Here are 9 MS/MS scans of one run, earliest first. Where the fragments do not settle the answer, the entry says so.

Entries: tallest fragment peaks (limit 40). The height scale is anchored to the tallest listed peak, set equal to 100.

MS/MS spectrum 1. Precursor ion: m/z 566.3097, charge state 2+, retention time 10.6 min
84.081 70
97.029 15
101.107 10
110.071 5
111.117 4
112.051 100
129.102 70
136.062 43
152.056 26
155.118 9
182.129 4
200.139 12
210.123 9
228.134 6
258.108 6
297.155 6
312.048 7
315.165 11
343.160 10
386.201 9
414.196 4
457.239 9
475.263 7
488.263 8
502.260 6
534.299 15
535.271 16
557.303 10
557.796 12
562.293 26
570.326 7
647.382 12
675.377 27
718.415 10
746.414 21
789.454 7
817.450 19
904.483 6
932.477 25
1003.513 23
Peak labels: 84.081 imm(K-NH3); 101.107 a1; 129.102 y1-H2O; 182.129 b2-H2O; 200.139 b2; 258.108 int. ADA; 297.155 b3-H2O; 315.165 b3; 386.201 b4; 457.239 b5; 475.263 y4; 502.260 y10²⁺; 557.303 prec-H2O²⁺; 557.796 prec-NH3²⁺; 562.293 y5; 570.326 b6; 675.377 y6; 746.414 y7; 817.450 y8; 932.477 y9; 1003.513 y10
Peptide candidates:
1. KADAALSS[Formyl]GRK 80%
2. KADAALS[Formyl]SGRK 5%
The peaks do not settle the modification site.

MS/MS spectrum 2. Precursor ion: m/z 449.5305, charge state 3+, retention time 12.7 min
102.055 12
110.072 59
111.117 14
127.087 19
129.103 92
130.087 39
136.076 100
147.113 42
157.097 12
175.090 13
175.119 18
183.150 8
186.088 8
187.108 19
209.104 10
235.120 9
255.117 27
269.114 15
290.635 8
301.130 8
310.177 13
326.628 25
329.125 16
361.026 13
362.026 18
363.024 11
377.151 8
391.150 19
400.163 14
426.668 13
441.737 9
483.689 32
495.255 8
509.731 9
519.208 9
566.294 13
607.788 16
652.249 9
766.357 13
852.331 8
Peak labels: 102.055 imm(E); 110.072 imm(H); 129.103 y1-H2O; 130.087 y1-NH3; 136.076 imm(Y); 147.113 y1; 186.088 int. AN; 209.104 int. HA; 269.114 b4²⁺; 301.130 a2; 310.177 y2; 326.628 b5²⁺; 329.125 b2; 391.150 b6²⁺; 400.163 b3; 426.668 b7²⁺; 483.689 b8²⁺; 495.255 y4; 509.731 y9²⁺; 519.208 b9²⁺; 566.294 y5; 652.249 b5; 852.331 b7
Peptide candidates:
1. [Formyl]-YHAHDEANAYK 85%

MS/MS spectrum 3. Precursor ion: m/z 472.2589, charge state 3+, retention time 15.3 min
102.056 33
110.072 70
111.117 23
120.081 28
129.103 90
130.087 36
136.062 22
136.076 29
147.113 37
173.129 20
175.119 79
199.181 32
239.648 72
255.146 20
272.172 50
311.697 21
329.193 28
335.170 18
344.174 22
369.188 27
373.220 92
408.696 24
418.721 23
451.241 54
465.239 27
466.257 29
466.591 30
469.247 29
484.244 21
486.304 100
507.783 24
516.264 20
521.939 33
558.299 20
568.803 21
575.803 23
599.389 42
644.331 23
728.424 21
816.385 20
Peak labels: 102.056 imm(E); 175.119 y1; 255.146 y2-NH3; 272.172 y2; 335.170 b6-H2O²⁺; 344.174 b6²⁺; 373.220 y3; 408.696 b7²⁺; 465.239 b8²⁺; 466.257 prec-H2O³⁺; 466.591 prec-H2O³⁺ 13C; 486.304 y4; 558.299 b5; 599.389 y5; 728.424 y6; 816.385 b7
Peptide candidates:
1. [Formyl]-SGTRKEELITPR 80%

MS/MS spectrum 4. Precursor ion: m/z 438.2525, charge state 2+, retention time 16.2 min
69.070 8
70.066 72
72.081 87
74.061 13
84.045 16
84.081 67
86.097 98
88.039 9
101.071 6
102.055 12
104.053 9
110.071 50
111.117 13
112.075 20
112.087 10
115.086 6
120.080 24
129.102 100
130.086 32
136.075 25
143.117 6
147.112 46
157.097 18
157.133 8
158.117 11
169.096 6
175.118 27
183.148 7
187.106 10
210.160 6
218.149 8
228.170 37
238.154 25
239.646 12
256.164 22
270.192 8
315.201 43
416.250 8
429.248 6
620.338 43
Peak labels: 70.066 imm(P); 72.081 imm(V); 74.061 imm(T); 84.081 imm(K-NH3); 120.080 imm(F); 129.102 a1; 130.086 y1-NH3; 147.112 y1; 157.097 b1; 169.096 int. PA; 218.149 y2; 228.170 a2; 238.154 b2-H2O; 256.164 b2; 315.201 y3; 416.250 y4; 429.248 prec-H2O²⁺; 620.338 y6
Peptide candidates:
1. [Formyl]-KVGFTPAK 85%
2. K[Formyl]VGFTPAK 5%
The peaks do not settle the modification site.

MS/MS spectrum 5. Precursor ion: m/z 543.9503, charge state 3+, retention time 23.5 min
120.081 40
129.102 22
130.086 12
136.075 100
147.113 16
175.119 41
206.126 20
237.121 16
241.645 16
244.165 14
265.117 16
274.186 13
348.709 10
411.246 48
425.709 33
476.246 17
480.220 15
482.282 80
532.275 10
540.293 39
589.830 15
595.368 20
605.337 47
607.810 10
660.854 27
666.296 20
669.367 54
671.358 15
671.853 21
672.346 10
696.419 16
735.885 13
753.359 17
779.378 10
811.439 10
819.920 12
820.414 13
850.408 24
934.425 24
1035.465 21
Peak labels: 136.075 imm(Y); 175.119 y1; 206.126 y3²⁺; 241.645 y4²⁺; 265.117 a2; 274.186 y2; 348.709 y6²⁺; 411.246 y3; 482.282 y4; 595.368 y5; 605.337 y10²⁺; 660.854 y11-NH3²⁺; 669.367 y11²⁺; 696.419 y6; 811.439 y7; 934.425 b7; 1035.465 b8
Peptide candidates:
1. [Formyl]-TYQERLDTLAHVR 85%

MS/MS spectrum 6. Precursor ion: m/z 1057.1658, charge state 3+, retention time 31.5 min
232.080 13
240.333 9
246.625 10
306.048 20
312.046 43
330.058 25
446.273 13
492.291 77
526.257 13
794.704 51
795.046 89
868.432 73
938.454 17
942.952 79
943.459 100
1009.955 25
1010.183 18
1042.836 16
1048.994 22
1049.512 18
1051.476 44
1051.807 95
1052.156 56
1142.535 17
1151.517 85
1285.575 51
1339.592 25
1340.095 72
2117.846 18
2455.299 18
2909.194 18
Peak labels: no assignments
Peptide candidates: not identified

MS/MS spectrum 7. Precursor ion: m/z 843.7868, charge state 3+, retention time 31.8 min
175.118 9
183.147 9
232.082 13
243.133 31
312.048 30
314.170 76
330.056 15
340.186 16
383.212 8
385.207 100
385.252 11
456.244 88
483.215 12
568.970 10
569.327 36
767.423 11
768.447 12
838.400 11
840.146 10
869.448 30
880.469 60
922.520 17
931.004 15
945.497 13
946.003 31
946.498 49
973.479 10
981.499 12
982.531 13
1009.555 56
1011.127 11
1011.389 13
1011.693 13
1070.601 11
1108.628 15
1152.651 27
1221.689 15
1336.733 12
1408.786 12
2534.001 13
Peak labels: 175.118 y1; 243.133 b2; 314.170 b3; 385.207 b4; 385.252 y3; 456.244 b5; 483.215 int. PDAQA; 569.327 b6; 768.447 y6; 922.520 y8; 945.497 y18²⁺; 1009.555 y9; 1108.628 y10; 1336.733 y12
Peptide candidates:
1. [Formyl]-TIAAAIAPDAQAADLVSPGHVFPLR 90%

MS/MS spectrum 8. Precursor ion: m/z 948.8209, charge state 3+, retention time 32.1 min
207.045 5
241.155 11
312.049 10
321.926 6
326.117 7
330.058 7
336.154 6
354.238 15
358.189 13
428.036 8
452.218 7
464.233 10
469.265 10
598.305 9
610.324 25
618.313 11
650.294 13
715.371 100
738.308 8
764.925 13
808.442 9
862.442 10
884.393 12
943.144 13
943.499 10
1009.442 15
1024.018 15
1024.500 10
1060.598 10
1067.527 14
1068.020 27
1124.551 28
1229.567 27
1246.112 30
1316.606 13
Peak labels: 241.155 b2; 336.154 int. TAY; 354.238 b3; 464.233 y4; 469.265 b4; 598.305 b5; 610.324 b10²⁺; 650.294 y6; 764.925 b13²⁺; 808.442 b14²⁺; 884.393 y8; 943.144 prec-NH3³⁺; 1024.018 y18²⁺; 1067.527 y19²⁺; 1068.020 y19²⁺ 13C; 1229.567 y11; 1246.112 y22²⁺; 1316.606 y12
Peptide candidates:
1. [Formyl]-VLIDELSHQRPLVSPFTAYGEETSK 90%

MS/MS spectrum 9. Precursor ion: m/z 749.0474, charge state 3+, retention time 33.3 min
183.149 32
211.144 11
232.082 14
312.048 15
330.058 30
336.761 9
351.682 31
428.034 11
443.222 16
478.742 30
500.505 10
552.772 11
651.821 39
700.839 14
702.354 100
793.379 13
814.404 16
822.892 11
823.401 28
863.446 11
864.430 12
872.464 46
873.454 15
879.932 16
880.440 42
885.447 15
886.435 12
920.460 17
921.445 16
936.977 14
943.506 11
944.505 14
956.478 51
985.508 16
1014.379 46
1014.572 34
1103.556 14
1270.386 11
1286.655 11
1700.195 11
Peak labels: no assignments
Peptide candidates: unassigned

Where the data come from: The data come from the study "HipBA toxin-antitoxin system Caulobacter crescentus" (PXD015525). The analysed material came from Caulobacter vibrioides NA1000. Cells lysed by pressure disruption, TCA/acetone protein precipitation, Lys-C/trypsin digestion, SCX fractionation, Fe-IMAC phosphopeptide enrichment; nano-LC C18 reversed phase, Q Exactive data-dependent MS/MS, positive mode. Sample conditions: strain: NA1000; material: cells; genotype: wild type; time: exponential phase; medium: PYE; extract: SCX fraction, IMAC phosphopeptide enrichment. Enzyme used for proteolysis: trypsin. Instrument: Q Exactive; fragmentation: HCD.